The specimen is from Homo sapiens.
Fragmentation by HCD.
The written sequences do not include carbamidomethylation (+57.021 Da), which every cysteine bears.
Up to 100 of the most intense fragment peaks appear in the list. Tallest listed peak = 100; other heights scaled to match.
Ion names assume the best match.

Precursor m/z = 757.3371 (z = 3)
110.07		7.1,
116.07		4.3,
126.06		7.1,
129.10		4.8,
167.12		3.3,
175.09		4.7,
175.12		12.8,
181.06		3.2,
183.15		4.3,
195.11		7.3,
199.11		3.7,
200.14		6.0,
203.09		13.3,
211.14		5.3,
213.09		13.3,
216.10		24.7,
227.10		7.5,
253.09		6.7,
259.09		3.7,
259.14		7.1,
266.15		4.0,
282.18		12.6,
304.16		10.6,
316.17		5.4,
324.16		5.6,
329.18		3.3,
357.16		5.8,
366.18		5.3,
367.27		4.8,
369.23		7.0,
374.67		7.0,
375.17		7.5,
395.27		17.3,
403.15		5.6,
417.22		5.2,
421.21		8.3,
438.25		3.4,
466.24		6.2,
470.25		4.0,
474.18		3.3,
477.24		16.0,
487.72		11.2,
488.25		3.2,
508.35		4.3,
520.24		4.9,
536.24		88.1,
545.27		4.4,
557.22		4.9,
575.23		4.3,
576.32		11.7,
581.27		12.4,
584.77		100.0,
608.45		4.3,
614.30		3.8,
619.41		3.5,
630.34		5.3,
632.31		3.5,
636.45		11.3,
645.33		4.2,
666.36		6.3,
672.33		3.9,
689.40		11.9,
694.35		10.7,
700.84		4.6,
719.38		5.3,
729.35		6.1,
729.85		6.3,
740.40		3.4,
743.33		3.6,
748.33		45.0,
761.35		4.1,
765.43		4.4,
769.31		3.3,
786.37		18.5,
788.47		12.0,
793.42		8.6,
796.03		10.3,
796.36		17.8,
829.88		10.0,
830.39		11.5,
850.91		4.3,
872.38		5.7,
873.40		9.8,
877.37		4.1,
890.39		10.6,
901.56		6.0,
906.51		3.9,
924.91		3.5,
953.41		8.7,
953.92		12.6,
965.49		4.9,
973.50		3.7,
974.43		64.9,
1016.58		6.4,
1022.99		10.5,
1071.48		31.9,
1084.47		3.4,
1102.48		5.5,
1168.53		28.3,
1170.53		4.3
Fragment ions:
m/z 175.12: y1 +R
m/z 304.16: y2 +E
m/z 520.24: y4 +SE
m/z 748.33: y6 +PM
m/z 374.67: y6^2+
m/z 877.37: y7 +E
m/z 974.43: y8 +P
m/z 487.72: y8^2+
m/z 1071.48: y9 +P
m/z 536.24: y9^2+
m/z 1168.53: y10 +P
m/z 584.77: y10^2+
m/z 203.09: b2 +MA
m/z 316.17: b3 +I
m/z 417.22: b4 +T
m/z 488.25: b5 +A
m/z 545.27: b6 +G
m/z 632.31: b7 +S
m/z 761.35: b8 +E
m/z 890.39: b9 +E
m/z 1102.48: b11 +PD
m/z 470.25: b5-H2O
m/z 614.30: b7-H2O
m/z 743.33: b8-H2O
m/z 872.38: b9-H2O
m/z 1084.47: b11-H2O
m/z 175.09: a2
m/z 167.12: int PP-CO
m/z 195.11: int PP
m/z 199.11: int EP-CO
m/z 213.09: int PD
m/z 216.10: int AGS
m/z 227.10: int EP
m/z 259.09: int EE
m/z 324.16: int PPE
m/z 403.15: int GSEE
m/z 421.21: int PPPE
Peptide call: MAITAGSEEPDPPPEPMSEER
Chance of being right: 0.99
Other possibilities: -
PTMs: none
Calculated monoisotopic mass: 2268.9879 Da
Bonds covered: 16 of 20
Protein match: Hsp70-binding protein 1 (HSPBP1, Q9NZL4)
Residues: 51-71
Taxon: Homo sapiens
Neutral mass: 2268.989 Da
Order not fixed by the main ion series: M1-A2, P10-D11, P16-M17, S18-E19